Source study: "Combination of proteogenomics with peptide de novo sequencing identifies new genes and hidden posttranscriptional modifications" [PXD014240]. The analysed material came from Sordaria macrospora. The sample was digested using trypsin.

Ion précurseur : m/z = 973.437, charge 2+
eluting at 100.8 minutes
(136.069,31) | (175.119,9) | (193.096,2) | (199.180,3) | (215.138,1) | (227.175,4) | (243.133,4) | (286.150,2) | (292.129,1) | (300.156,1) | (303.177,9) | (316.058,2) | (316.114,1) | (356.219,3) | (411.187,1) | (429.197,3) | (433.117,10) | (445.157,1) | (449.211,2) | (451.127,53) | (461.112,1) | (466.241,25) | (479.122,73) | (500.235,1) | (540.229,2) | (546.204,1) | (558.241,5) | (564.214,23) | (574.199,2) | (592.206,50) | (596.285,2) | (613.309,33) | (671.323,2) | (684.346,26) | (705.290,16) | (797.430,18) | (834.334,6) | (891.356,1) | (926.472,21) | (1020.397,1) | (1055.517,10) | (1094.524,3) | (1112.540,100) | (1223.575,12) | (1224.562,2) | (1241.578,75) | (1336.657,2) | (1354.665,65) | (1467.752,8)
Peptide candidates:
#1 C[+39.9949]DGYILEGEELAFYQR | 70%
#2 something unlisted | 30%
Measured neutral mass: 1944.859 Da
Marked peaks: 175.119 is y1; 199.180 is internal IL-CO; 215.138 is internal LE-CO; 227.175 is internal IL; 243.133 is internal LE; 286.150 is y2-NH3; 292.129 is internal YQ; 300.156 is internal LEG; 303.177 is y2; 316.058 is b3; 316.114 is internal EGE; 356.219 is internal ILE; 429.197 is internal LEGE; 445.157 is internal EGEE; 449.211 is y3-NH3; 451.127 is a4; 461.112 is b4-H2O; 466.241 is y3; 479.122 is b4; 564.214 is a5; 574.199 is b5-H2O; 592.206 is b5; 596.285 is y4-NH3; 613.309 is y4; 684.346 is y5; 705.290 is b6; 797.430 is y6; 834.334 is b7; 891.356 is b8; 926.472 is y7; 1020.397 is b9; 1055.517 is y8; 1094.524 is y9-H2O; 1112.540 is y9; 1223.575 is y10-H2O; 1224.562 is y10-NH3; 1241.578 is y10; 1336.657 is y11-H2O; 1354.665 is y11; 1467.752 is y12